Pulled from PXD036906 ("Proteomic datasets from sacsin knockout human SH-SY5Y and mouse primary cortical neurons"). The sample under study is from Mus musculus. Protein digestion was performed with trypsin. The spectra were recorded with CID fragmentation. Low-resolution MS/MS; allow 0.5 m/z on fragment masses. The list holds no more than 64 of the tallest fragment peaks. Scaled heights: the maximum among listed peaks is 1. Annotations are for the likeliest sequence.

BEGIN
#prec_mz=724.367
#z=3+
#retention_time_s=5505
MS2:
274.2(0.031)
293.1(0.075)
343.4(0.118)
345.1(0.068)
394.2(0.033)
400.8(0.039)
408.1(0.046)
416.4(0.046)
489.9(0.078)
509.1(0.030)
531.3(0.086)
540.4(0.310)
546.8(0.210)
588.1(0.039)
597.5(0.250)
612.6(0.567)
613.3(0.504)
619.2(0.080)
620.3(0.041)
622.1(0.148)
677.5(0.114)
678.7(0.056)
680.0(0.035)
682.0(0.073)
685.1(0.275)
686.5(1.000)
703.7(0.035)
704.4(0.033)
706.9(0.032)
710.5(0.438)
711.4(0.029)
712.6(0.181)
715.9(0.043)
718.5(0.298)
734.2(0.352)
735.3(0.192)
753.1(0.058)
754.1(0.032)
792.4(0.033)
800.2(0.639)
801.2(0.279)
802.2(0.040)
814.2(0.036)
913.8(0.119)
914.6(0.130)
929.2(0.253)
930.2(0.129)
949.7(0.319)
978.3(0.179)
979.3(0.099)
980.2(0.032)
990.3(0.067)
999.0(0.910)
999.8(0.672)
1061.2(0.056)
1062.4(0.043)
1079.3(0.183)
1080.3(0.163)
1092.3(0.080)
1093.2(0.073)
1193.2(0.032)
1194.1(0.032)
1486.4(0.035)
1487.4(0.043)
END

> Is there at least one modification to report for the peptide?
Yes, as follows: a TMT 6/10/11-plex tag on the N-terminus.

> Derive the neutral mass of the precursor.
Multiplying (m/z − 1.00728) by 3 gives a neutral mass of 2170.079 Da.

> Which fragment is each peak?
y3 (345.1) | y9^2+ (546.8) | y5 (588.1) | y10^2+ (597.5) | b8-H2O^2+ (612.6) | b3 (619.2) | b3 isotope (620.3) | b8^2+ (622.1) | y6 (685.1) | b9^2+ (686.5) | precursor-H2O^3+ (718.5) | b4 (734.2) | b4 isotope (735.3) | b11^2+ (792.4) | y7 (800.2) | y7 isotope (801.2) | b13^2+ (913.8) | y15^2+ (914.6) | y8 (929.2) | y8 isotope (930.2) | b14^2+ (949.7) | b6 (978.3) | b6 isotope (979.3) | b15^2+ (999.0) | b7 (1079.3) | y9 (1092.3) | y10 (1193.2) | b10 (1486.4)

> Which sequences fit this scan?
(+229.16)-IYIDPFTYEDPNEAVR
Confidence in the match: 99%